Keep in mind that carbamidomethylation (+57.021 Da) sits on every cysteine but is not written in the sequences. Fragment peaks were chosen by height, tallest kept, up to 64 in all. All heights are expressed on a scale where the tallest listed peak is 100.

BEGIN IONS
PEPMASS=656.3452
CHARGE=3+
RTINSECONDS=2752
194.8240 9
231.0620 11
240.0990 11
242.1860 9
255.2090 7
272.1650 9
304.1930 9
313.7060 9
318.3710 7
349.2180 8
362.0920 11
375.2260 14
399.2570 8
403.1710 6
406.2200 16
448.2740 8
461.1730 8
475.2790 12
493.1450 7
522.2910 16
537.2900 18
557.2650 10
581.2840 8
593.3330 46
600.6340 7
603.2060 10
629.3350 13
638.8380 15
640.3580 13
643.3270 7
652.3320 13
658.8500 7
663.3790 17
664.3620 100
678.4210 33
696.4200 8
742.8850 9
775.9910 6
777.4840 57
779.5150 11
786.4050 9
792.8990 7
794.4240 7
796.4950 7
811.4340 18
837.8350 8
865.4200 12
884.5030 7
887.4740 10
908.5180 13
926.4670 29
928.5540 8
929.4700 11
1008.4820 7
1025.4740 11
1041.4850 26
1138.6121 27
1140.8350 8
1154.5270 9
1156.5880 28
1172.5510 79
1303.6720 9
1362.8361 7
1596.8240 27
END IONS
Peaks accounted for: 375.2260 -> y3+; 522.2910 -> y4+; 593.3330 -> y5+; 664.3620 -> y6+; 811.4340 -> y7+; 406.2200 -> y7++; 1596.8240 -> y13+; 1156.5880 -> b9+; 1303.6720 -> b10+; 652.3320 -> b10++; 240.0990 -> b2-H2O+; 643.3270 -> b10-H2O++
Match: EQIKCLNNRFAAFIDK
Estimated confidence: 0.90
Modifications: only the fixed ones; Theoretical neutral mass: 1966.0095 Da; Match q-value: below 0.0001; Observed mass: 1966.014 Da

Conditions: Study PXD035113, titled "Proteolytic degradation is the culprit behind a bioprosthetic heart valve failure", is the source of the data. Taxon: Homo sapiens. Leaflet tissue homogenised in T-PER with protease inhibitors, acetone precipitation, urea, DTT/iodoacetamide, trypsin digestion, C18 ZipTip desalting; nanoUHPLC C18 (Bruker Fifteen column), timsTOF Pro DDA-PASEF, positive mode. The sample was digested using trypsin.